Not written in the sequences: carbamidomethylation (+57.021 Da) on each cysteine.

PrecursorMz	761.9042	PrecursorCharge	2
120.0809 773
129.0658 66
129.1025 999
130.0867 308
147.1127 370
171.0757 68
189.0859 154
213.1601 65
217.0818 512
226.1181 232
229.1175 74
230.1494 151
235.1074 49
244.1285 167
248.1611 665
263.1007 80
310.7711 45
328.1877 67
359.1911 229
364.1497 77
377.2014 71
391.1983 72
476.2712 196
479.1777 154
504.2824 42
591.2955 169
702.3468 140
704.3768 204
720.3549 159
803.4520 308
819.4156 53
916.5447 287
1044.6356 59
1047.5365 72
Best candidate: TDFDKLVLDVETK
Confidence in the match: 0.99
Calculated mass: 1521.7926 Da | Explained intensity: 94% | Bonds covered: 11 of 12 | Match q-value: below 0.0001
Matched peaks: 147.1127 (y1), 248.1611 (y2), 377.2014 (y3), 476.2712 (y4), 591.2955 (y5), 704.3768 (y6), 803.4520 (y7), 916.5447 (y8), 1044.6356 (y9), 217.0818 (b2), 364.1497 (b3), 479.1777 (b4), 720.3549 (b6), 819.4156 (b7), 1047.5365 (b9), 129.1025 (y1-H2O), 130.0867 (y1-NH3), 230.1494 (y2-H2O), 359.1911 (y3-H2O), 702.3468 (b6-H2O), 189.0859 (a2), 213.1601 (internal LV), 229.1175 (internal LD), 235.1074 (internal DF-CO), 244.1285 (internal DK), 263.1007 (internal DF), 328.1877 (internal VLD), 391.1983 (internal FDK), 504.2824 (internal FDKL), 120.0809 (Imm-F)

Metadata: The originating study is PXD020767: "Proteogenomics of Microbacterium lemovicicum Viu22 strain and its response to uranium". The sample is from Microbacterium sp. LEw-1055. Sample details: strain: Viu22. Proteolytic enzyme: trypsin. The instrument was Q Exactive HF.